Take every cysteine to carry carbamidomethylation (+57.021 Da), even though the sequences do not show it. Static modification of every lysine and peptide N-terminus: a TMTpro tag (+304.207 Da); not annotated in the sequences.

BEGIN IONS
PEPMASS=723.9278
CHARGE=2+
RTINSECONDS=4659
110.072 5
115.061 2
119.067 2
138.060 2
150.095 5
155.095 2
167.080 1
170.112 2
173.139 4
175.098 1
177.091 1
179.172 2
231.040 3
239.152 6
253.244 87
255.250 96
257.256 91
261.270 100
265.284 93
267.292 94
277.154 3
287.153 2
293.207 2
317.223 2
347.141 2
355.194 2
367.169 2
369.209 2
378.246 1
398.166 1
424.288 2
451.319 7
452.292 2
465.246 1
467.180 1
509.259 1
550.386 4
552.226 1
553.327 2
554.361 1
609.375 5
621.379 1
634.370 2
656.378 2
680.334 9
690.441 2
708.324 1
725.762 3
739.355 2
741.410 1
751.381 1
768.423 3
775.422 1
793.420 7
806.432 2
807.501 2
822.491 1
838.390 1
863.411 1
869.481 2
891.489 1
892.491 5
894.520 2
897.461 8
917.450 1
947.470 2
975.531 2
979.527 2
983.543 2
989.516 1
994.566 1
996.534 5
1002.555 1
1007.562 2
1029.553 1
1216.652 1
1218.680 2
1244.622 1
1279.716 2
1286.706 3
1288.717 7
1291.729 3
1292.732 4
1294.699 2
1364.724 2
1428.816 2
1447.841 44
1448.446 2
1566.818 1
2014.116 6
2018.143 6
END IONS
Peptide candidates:
1. FTSQEVK (prob. 0.90)
PTMs: only the fixed ones | Elemental formula: C53[13C]14H109N11[15N]4O19 | Calculated mass: 1445.8375 Da | Backbone bonds with an ion: 5 of 6 | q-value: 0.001 | Residues whose order the peaks leave open: F1-T2
Peak annotations:
424.288 a1
451.319 y1
550.386 y2
553.327 b2
751.381 b4-NH3
768.423 b4
807.501 y4
894.520 y5
897.461 b5
996.534 b6

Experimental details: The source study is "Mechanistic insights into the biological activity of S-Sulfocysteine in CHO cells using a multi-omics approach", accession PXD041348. Organism(s): Cricetulus griseus. Experimental condition: run type: fraction series; strain: CHO-K1 GS; material: cells; extract: tryptic peptides, high pH reversed-phase fraction; fraction: fraction 3. Enzyme: trypsin. MS instrument: timsTOF Pro.